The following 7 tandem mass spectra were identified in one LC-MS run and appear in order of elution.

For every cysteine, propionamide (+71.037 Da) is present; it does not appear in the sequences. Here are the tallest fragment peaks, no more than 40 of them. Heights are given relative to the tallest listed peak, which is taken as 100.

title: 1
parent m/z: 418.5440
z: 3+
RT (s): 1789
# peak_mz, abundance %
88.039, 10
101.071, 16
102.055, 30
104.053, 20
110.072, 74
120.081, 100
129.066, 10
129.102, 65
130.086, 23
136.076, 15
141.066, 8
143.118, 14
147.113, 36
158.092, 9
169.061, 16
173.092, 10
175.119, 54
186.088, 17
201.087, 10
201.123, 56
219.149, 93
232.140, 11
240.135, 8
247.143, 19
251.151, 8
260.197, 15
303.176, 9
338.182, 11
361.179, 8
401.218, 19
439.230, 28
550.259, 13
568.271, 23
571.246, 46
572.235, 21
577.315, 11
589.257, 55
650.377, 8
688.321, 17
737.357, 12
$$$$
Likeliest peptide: DLKQEAETYR selected as M+1 - good
Backbone bonds with an ion: 4 of 9
Protein: Golgin A4 (GOLGA4, A0A3Q1N365)
Measured neutral mass: 1252.610 Da (M+1 peak)
Order not shown by the fragments: D1-A6
Fragment ions:
a2 201.123
y1 175.119
E immonium 102.055
y3 439.230
y4 568.271
Q immonium 101.071
Y immonium 136.076
y4-H2O 550.259
y2 338.182
a1 88.039
y1-NH3 158.092

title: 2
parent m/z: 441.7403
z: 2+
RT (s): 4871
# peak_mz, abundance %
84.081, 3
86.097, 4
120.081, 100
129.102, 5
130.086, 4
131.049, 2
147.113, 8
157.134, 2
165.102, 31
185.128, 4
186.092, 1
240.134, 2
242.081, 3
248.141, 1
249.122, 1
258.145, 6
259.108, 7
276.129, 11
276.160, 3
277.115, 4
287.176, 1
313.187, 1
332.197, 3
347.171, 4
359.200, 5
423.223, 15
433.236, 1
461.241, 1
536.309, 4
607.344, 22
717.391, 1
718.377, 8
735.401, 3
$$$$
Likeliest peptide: FQAIFEK - firm
Mass error: +1.5 ppm
Backbone bonds with an ion: 5 of 6
Protein: Isocitrate dehydrogenase [NADP], mitochondrial (IDH2, Q04467)
Measured neutral mass: 881.466 Da
Peptide ends: one end was not made by the enzyme
Order not shown by the fragments: F5-E6
Fragment ions:
F immonium 120.081
y5 607.344
y3 423.223
y1 147.113
y6-NH3 718.377
b2-NH3 259.108
y2-H2O 258.145
y1-H2O 129.102
y6-H2O++ 359.200
y4 536.309
L/I immonium 86.097
internal AI 185.128
y1-NH3 130.086
b3 347.171
internal AIF 332.197
y6 735.401
K-NH3 immonium 84.081
internal AI-CO 157.134
a2 248.141
internal AIFE 461.241
internal QAI 313.187
y6-H2O 717.391

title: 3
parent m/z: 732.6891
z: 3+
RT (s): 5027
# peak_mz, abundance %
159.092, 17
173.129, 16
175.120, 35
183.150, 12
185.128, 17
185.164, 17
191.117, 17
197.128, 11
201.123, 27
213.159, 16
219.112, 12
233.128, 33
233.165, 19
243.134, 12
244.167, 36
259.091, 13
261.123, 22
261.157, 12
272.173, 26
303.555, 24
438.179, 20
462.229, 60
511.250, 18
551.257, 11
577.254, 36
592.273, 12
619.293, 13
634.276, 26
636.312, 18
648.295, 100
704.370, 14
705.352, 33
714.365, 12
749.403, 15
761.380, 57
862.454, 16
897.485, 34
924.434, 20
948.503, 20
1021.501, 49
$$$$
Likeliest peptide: AFGFNVLFYDPYLADGTER selected as M+1 - firm
Backbone bonds with an ion: 10 of 18
Protein: C-terminal binding protein 1 (CTBP1, A0A3Q1M504)
Measured neutral mass: 2195.045 Da (M+1 peak)
Order not shown by the fragments: A1-F2, G3-V6, F8-D10, G16-E18
Fragment ions:
y6 648.295
y4 462.229
y7 761.380
y9 1021.501
y5 577.254
y1 175.120
internal PY-CO 233.128
internal PY 261.123
y8 924.434
internal LF-CO 233.165
y9++ 511.250
b6 636.312
a2 191.117
internal LA 185.128
internal VL-CO 185.164
internal VL 213.159
b7 749.403
b6-NH3 619.293
internal LF 261.157
b2 219.112

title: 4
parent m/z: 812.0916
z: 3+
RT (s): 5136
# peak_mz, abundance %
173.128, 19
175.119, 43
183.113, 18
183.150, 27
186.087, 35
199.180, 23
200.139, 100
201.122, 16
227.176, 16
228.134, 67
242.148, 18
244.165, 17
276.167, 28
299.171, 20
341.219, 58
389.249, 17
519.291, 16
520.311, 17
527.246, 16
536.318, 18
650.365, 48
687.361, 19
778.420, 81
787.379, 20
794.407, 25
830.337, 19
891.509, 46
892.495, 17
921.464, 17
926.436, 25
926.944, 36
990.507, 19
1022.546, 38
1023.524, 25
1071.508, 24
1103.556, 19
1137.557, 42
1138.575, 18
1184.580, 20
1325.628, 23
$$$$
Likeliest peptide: NLILKPGGSLDGMDMLQNFLTR selected as M+1 - firm
Backbone bonds with an ion: 13 of 21
Protein: Neurolysin, mitochondrial (NLN, A2VDQ5)
Measured neutral mass: 2433.253 Da (M+1 peak)
Order not shown by the fragments: N1-L2, L4-K5, P6-D11, G12-M13
Fragment ions:
a2 200.139
y6 778.420
b2 228.134
b3 341.219
y5 650.365
y7 891.509
y1 175.119
y9 1137.557
y8 1022.546
y17++ isotope 926.944
y2 276.167
y17++ 926.436
internal LI-CO 199.180
y11 1325.628
internal SL-CO 173.128
y20++ 1103.556
y4 536.318
internal SL-H2O 183.113
internal LQ 242.148
y3 389.249
internal LI 227.176
internal PGGSLD 527.246
internal SL 201.122
y4-NH3 519.291

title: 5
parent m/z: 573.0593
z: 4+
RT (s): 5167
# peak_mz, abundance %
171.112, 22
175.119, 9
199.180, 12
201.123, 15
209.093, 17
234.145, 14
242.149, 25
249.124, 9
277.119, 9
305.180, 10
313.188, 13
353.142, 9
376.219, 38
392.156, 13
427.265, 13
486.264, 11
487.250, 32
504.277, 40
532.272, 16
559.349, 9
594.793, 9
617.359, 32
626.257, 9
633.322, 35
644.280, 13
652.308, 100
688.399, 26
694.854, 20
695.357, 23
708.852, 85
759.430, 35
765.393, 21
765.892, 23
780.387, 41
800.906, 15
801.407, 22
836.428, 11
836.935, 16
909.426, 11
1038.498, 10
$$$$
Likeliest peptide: KNALTTQMYHDIIAALQAASK selected as M+1 - firm
Backbone bonds with an ion: 11 of 20
Protein: Enoyl-CoA delta isomerase 2 (ECI2, A0AAA9TZC7)
Measured neutral mass: 2288.208 Da (M+1 peak)
Order not shown by the fragments: K1-L4, T5-H10, S20-K21
Fragment ions:
b11++ 652.308
b12++ 708.852
y5 504.277
y4 376.219
y8 759.430
y6 617.359
y5-NH3 487.250
y7 688.399
internal LQ 242.149
b13++ isotope 765.892
b14++ isotope 801.407
b13++ 765.393
b15++ isotope 836.935
b14++ 800.906
y2 234.145
internal ALQ 313.188
b4 427.265
y5-H2O 486.264
b15++ 836.428
y3 305.180
b10++ 594.793

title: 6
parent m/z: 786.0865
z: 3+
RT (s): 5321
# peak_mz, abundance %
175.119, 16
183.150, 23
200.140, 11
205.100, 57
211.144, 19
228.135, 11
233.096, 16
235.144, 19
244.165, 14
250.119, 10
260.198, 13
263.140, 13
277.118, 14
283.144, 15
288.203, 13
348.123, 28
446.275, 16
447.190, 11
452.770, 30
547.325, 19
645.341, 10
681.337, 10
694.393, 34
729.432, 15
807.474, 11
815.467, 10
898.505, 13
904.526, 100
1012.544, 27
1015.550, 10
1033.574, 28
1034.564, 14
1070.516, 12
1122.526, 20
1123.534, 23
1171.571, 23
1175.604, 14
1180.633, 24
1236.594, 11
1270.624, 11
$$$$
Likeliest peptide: TMDVKPLLNYFEPLFTWLK selected as M+1 - firm
Backbone bonds with an ion: 13 of 18
Protein: Angiotensin-converting enzyme 2 (ACE2, Q58DD0)
Measured neutral mass: 2355.238 Da (M+1 peak)
Order not shown by the fragments: T1-M2, K5-L8, L18-K19
Fragment ions:
y7 904.526
a2 205.100
y5 694.393
y7++ 452.770
b3 348.123
y8 1033.574
b9 1012.544
y9 1180.633
internal PL-CO 183.150
internal PL 211.144
y4 547.325
y3 446.275
b2 233.096
b10 1175.604
internal FE 277.118
y2 260.198
b8 898.505
internal LN 228.135
y6 807.474
internal LN-CO 200.140
b4 447.190
internal PLFTW 645.341
y8-H2O 1015.550

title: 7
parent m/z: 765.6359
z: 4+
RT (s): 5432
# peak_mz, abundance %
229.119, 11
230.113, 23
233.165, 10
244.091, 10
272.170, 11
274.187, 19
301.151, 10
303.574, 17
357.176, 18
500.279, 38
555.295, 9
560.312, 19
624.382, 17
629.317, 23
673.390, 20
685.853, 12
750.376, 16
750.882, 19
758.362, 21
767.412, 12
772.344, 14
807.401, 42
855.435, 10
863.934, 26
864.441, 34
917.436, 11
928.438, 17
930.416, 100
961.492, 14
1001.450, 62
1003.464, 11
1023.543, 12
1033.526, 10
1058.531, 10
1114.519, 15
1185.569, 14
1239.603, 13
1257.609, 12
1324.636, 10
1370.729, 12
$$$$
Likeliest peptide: TQALMLHIDSFIENLFALAGDEEPEVR selected as M+1 - firm
Backbone bonds with an ion: 16 of 26
Protein: Transportin-1 (TNPO1, Q3SYU7)
Measured neutral mass: 3058.514 Da (M+1 peak)
Order not shown by the fragments: T1-Q2, L4-D9, S10-F11, G20-D21, P24-E25, V26-R27
Fragment ions:
y8 930.416
y9 1001.450
b14++ 807.401
y4 500.279
b15++ isotope 864.441
b15++ 863.934
y5 629.317
b2 230.113
y6 758.362
y2 274.187
b13++ isotope 750.882
internal IEN 357.176
b13++ 750.376
y10 1114.519
y11 1185.569
b11-H2O 1239.603
b9 1023.543
b12 1370.729
b11 1257.609
b12++ 685.853
internal ID 229.119
internal EN 244.091
b3 301.151
b15-NH3++ 855.435

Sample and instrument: This one is from Bos taurus. Recorded for this sample: strain: German Holstein; material: kidney cortex and medulla; medium: total mixed ration, 15% crude protein. The digest was prepared with trypsin. The instrument used was Q Exactive HF.